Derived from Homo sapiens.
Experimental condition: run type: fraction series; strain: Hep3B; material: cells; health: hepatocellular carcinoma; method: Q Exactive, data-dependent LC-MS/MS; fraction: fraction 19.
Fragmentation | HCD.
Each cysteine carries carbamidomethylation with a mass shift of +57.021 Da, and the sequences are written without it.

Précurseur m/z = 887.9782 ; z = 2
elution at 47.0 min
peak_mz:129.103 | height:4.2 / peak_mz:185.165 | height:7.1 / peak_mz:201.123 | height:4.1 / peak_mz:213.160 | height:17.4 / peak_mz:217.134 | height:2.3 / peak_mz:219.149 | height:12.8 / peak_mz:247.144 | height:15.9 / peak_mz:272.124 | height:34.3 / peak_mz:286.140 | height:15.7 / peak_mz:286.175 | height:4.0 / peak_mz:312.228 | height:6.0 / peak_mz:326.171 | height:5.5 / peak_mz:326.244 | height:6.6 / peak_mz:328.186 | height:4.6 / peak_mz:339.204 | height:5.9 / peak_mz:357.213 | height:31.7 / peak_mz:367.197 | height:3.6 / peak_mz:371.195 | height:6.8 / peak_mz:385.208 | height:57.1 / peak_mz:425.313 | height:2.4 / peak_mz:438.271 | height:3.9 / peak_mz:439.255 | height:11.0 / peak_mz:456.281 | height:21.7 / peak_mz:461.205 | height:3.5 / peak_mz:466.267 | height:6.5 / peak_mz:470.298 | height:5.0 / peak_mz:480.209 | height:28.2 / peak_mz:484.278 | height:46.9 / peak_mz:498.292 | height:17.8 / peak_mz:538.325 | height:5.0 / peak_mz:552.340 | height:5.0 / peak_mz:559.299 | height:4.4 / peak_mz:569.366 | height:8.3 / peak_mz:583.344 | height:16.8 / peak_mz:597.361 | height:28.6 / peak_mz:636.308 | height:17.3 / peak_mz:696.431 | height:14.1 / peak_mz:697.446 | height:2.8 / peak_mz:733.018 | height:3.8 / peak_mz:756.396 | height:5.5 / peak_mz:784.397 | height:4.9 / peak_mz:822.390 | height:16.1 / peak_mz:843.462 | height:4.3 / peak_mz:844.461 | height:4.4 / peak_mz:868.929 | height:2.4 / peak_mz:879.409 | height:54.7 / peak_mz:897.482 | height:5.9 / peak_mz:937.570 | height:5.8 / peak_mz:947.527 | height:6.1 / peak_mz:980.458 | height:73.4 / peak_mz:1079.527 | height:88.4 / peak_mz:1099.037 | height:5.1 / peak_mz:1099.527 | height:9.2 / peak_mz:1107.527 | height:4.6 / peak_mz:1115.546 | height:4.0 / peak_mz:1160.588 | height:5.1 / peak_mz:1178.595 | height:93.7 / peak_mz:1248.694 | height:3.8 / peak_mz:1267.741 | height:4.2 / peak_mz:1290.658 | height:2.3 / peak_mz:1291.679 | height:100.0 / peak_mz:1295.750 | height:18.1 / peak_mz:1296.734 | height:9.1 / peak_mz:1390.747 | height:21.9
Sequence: VGDLVIVVTGWRPGSGY 0.99
Molecular formula: C82H127N21O23; Calculated monoisotopic mass: 1773.9414 Da; Error: +0.3 ppm; Protein's organism: Homo sapiens
Peak identities: a2+ (129.103), int LV-CO (185.165), int VT (201.123), int LV (213.160), b3+ (272.124), int GDL (286.140), int VIV (312.228), int LVI (326.244), int DLV (328.186), a4+ (357.213), b4-H2O+ (367.197), b4+ (385.208), int LVIV (425.313), a5+ (456.281), b5-H2O+ (466.267), y5+ (480.209), b5+ (484.278), a6+ (569.366), b6+ (597.361), y6+ (636.308), b7+ (696.431), y7+ (822.390), y8+ (879.409), y9+ (980.458), y10+ (1079.527), y11-H2O+ (1160.588), y11+ (1178.595), y12+ (1291.679), b12+ (1295.750), y13+ (1390.747)